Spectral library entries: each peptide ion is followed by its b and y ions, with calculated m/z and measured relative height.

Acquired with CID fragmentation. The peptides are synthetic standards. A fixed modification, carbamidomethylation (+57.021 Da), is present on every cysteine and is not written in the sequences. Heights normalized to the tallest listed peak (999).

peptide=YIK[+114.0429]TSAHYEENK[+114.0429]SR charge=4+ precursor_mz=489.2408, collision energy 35
559.936:999 <y12³⁺>,
564.937:360 <b12³⁺>,
262.151:250 <y2>,
597.631:90 <y13³⁺>,
668.812:90 <b10²⁺>,
277.155:80 <b2>,
479.224:80 <y11³⁺>,
504.289:50 <y3>,
249.796:40 <y5³⁺>,
520.244:40 <y7²⁺>,
588.773:40 <y8²⁺>,
604.291:40 <b9²⁺>,
725.833:40 <b11²⁺>,
252.648:30 <y3²⁺>,
539.769:30 <b8²⁺>,
175.119:20 <y1>,
309.670:20 <y4²⁺>,
392.851:20 <y8³⁺>,
446.210:20 <b10³⁺>,
458.238:20 <b7²⁺>,
519.293:20 <b3>,
618.332:20 <y4>,
667.808:20 <y10²⁺>,
374.191:10 <y5²⁺>,
445.541:10 <y10³⁺>,
593.948:10 <b13³⁺>,
624.292:10 <y9²⁺>,
718.332:10 <y11²⁺>

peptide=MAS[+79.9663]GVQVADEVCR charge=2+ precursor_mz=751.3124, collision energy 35
976.452:999 <y8>,
563.261:859 <y4>,
848.393:639 <y7>,
678.288:539 <y5>,
434.218:280 <y3>,
335.150:190 <y2>,
1132.542:160 <y10>,
654.232:150 <b6>,
526.173:140 <b5>,
939.364:120 <b9>,
824.337:80 <b8>,
370.083:60 <b3>,
488.729:60 <y8²⁺>,
685.792:60 <y12²⁺>,
650.274:50 <y11²⁺>,
1075.520:50 <y9>,
1167.475:40 <b11>,
1068.407:30 <b10>,
1299.540:30 <y11>,
1327.506:30 <b12>,
375.166:20 <y6²⁺>,
566.774:10 <y10²⁺>

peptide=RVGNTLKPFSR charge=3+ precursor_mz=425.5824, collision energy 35
506.272:999 <y4>,
641.373:500 <b6>,
507.298:300 <b9²⁺>,
528.289:200 <b5>,
253.640:170 <y4²⁺>,
634.367:150 <y5>,
317.687:70 <y5²⁺>,
769.468:70 <b7>,
409.219:60 <y3>,
510.285:40 <y9²⁺>,
559.819:30 <y10²⁺>,
262.151:20 <y2>,
175.119:10 <y1>,
264.648:10 <b5²⁺>,
433.764:10 <b8²⁺>

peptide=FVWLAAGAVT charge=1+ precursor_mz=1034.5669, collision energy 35
915.509:999 <b9>,
816.440:490 <b8>,
745.403:60 <b7>,
688.382:50 <b6>,
887.499:50 <y9>,
788.430:40 <y8>,
617.345:30 <b5>

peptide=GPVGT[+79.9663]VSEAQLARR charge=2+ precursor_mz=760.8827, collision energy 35
515.341:999 <y4>,
683.846:869 <y12²⁺>,
634.311:659 <y11²⁺>,
930.512:360 <y8>,
714.437:340 <y6>,
1029.580:250 <y9>,
465.759:160 <y8²⁺>,
732.372:110 <y13²⁺>,
843.480:90 <y7>,
643.400:80 <y5>,
1346.646:80 <b13>,
673.827:70 <b13²⁺>,
1267.615:60 <y11>,
402.257:50 <y3>,
422.243:40 <y7²⁺>,
605.801:40 <y10²⁺>,
678.286:40 <b7>,
807.328:40 <b8>,
311.171:30 <b4>,
492.185:30 <b5>,
591.254:30 <b6>,
331.220:20 <y2>,
1210.594:20 <y10>,
254.150:10 <b3>

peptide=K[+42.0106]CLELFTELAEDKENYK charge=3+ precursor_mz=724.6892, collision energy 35
921.462:999 <y15²⁺>,
864.920:320 <y14²⁺>,
1001.477:240 <y16²⁺>,
800.399:120 <y13²⁺>,
331.143:110 <b2>,
996.463:100 <y8>,
681.357:90 <y5>,
444.228:70 <b3>,
925.426:70 <y7>,
555.277:60 <y9²⁺>,
573.270:50 <b4>,
670.322:50 <y11²⁺>,
686.354:50 <b5>,
796.384:50 <y6>,
1063.513:50 <b8>,
553.262:40 <y4>,
833.423:40 <b6>,
874.924:40 <b14²⁺>,
341.182:30 <y5²⁺>,
424.219:30 <y3>,
498.735:30 <y8²⁺>,
624.321:30 <b10²⁺>,
743.857:30 <y12²⁺>,
1013.477:30 <b16²⁺>,
1109.547:30 <y9>,
310.176:20 <y2>,
467.739:20 <b7²⁺>,
746.355:20 <b12²⁺>,
934.470:20 <b7>,
1238.590:20 <y10>,
398.695:10 <y6²⁺>,
463.217:10 <y7²⁺>,
588.802:10 <b9²⁺>,
619.799:10 <y10²⁺>,
688.842:10 <b11²⁺>,
931.946:10 <b15²⁺>,
1176.597:10 <b9>,
1339.638:10 <y11>

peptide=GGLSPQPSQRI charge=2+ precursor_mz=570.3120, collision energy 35
413.233:999 <y7²⁺>,
600.346:899 <y5>,
825.458:759 <y7>,
456.749:509 <y8²⁺>,
540.278:460 <b6>,
504.765:300 <b10²⁺>,
315.166:270 <b4>,
513.291:110 <y9²⁺>,
288.203:90 <y2>,
912.490:80 <y8>,
503.294:70 <y4>,
852.421:70 <b9>,
728.405:60 <y6>,
228.134:50 <b3>,
416.262:40 <y3>,
541.801:40 <y10²⁺>,
412.219:30 <b5>,
724.362:20 <b8>,
637.330:10 <b7>

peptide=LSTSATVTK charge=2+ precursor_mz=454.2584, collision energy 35
707.393:999 <y7>,
201.123:324 <b2>,
606.346:297 <y6>,
794.425:189 <y8>,
519.314:162 <y5>,
354.200:135 <y7²⁺>,
248.160:54 <y2>,
448.277:54 <y4>,
347.229:27 <y3>,
389.203:27 <b4>

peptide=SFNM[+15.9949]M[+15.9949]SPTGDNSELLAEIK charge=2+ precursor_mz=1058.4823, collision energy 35
941.432:999 <y17²⁺>,
1386.711:939 <y13>,
1473.743:380 <y14>,
1188.611:350 <y11>,
460.277:320 <y4>,
1016.562:290 <y9>,
1014.966:240 <y18²⁺>,
686.445:220 <y6>,
1131.589:210 <y10>,
573.361:180 <y5>,
730.253:160 <b6>,
928.354:160 <b8>,
884.411:150 <y16²⁺>,
1543.604:130 <b14>,
1656.688:130 <b15>,
902.519:120 <y8>,
985.375:120 <b9>,
1727.725:120 <b16>,
1620.779:110 <y15>,
1856.768:110 <b17>,
389.239:100 <y3>,
815.487:100 <y7>,
810.893:90 <y15²⁺>,
827.306:80 <b7>,
1100.402:80 <b10>,
1430.520:80 <b13>,
643.221:70 <b5>,
1214.445:70 <b11>,
496.186:60 <b4>,
693.859:50 <y13²⁺>,
1301.477:50 <b12>,
1289.658:40 <y12>,
1969.852:40 <b18>,
1767.814:30 <y16>,
645.333:20 <y12²⁺>,
737.375:20 <y14²⁺>,
566.298:10 <y10²⁺>